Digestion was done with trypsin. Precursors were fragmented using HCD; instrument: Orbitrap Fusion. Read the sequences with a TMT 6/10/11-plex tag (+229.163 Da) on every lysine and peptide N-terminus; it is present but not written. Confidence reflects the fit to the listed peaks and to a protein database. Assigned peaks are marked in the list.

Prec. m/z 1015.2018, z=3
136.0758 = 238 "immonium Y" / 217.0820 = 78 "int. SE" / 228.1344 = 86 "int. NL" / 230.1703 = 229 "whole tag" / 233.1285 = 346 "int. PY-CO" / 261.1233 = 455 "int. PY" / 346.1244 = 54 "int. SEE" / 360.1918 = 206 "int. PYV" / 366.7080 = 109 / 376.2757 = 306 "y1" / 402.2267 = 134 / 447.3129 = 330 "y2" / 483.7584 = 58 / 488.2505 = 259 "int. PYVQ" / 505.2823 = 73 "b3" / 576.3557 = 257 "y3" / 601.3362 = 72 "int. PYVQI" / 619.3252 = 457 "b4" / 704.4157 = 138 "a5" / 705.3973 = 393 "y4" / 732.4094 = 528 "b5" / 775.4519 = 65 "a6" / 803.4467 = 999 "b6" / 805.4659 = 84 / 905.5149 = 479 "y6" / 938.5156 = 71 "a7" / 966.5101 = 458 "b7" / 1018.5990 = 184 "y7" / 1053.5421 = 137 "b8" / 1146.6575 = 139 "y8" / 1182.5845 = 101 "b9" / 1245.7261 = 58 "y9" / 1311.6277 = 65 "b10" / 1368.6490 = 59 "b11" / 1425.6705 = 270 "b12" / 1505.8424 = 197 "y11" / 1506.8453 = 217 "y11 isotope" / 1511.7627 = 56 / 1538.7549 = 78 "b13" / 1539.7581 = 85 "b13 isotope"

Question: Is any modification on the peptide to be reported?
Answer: No modification to report.

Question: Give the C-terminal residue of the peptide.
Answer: Lysine, i.e. K.

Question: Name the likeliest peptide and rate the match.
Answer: SSTNLAYSEEGGIPYVQITVEEAK [99%]

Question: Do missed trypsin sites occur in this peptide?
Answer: No missed cleavages.

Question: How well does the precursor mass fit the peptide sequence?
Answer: Using the theoretical m/z of 1015.2007, one obtains an error of +1.1 ppm.

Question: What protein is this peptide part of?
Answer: Isoform B of Titin (sls, Q9I7U4-3), residues 10732 to 10755; the same sequence is also encoded elsewhere (other genes: 4).